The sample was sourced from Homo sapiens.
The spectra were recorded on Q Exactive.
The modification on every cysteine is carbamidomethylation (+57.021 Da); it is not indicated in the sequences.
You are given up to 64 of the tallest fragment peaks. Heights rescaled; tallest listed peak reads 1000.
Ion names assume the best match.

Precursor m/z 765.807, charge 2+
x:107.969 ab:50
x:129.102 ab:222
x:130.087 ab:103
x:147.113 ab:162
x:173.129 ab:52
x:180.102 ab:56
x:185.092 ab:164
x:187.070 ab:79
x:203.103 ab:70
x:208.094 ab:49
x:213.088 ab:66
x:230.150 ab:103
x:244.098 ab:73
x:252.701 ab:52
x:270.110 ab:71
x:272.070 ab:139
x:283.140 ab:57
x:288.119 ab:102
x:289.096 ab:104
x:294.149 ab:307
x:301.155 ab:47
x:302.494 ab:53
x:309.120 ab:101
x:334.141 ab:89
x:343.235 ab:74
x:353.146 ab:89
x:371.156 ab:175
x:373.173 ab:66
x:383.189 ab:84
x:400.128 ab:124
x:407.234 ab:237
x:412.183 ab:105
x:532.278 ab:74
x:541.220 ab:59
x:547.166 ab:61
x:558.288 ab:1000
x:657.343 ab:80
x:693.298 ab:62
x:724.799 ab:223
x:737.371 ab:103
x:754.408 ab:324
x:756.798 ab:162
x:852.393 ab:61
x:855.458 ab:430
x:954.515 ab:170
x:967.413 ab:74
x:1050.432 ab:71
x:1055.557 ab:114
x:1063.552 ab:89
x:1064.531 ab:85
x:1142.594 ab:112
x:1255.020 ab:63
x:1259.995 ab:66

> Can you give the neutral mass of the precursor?
1529.599 Da, from (m/z − 1.00728) × 2.

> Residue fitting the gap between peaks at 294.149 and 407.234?
Gap: 113.085 | Match: leucine or isoleucine (L/I) | Residue mass: 113.084

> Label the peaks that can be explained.
y1 = 147.11; y2 = 294.15; y3 = 407.23; y6 = 737.37; y7 = 852.39; y8 = 967.41; b2 = 289.10; y1-H2O = 129.10; y1-NH3 = 130.09; y2-CH4SO = 230.15; y3-CH4SO = 343.24; b2-NH3 = 272.07; b3-NH3 = 400.13; b4-NH3 = 547.17; p-H2O++ = 756.80

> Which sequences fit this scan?
1. QCQM(ox)DDCGILM(ox)K, 0.99

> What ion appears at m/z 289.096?
Identity of m/z 289.096: b2 - the first 2 residues (QC), charge 1+.

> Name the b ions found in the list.
b2.

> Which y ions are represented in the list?
y1, y2, y3, y6, y7 and y8.

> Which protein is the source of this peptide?
Kinetochore-associated protein 1 (KNTC1, P50748), residues 1167 to 1178.